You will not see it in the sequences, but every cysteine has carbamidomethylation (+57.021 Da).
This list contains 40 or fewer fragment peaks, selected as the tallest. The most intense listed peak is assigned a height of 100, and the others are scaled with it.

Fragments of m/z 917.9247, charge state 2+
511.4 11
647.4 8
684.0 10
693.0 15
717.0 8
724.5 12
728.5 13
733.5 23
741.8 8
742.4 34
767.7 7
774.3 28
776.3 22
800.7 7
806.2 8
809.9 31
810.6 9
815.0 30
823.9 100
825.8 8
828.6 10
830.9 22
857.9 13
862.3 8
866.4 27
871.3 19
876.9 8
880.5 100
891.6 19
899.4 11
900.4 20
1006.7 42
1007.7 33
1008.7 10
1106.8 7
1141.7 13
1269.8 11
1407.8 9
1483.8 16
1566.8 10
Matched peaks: b4 (511.4) | b5 (647.4) | b11²⁺ (693.0) | b12²⁺ (742.4) | b13²⁺ (823.9) | b14²⁺ (880.5) | b7 (891.6) | b9 (1141.7) | b10 (1269.8) | b12 (1483.8) | y13 (1566.8)
Ranked matches:
  HMLEK(+8.01)EDSYQDVYLG (99%)
PTMs: a heavy SILAC label on K5
Formula: C74[13C]6H119N17[15N]2O28S
Calculated mass: 1833.8335 Da
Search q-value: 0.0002
From protein: Acetyltransferase, GNAT family protein (NWMN_2419, A0A0H3KAG0)
Residues: 83-97
Observed mass: 1833.835 Da
Stretches of unproven order: H1-M2, L3-E4, E6-D7, S8-Y9

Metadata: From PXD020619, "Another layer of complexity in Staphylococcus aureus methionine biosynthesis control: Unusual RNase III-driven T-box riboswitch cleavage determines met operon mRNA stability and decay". Taxonomy: Staphylococcus aureus subsp. aureus str. Newman. The sample was digested using trypsin. The fragmentation method was CID. Fragment m/z values are accurate only to about 0.5.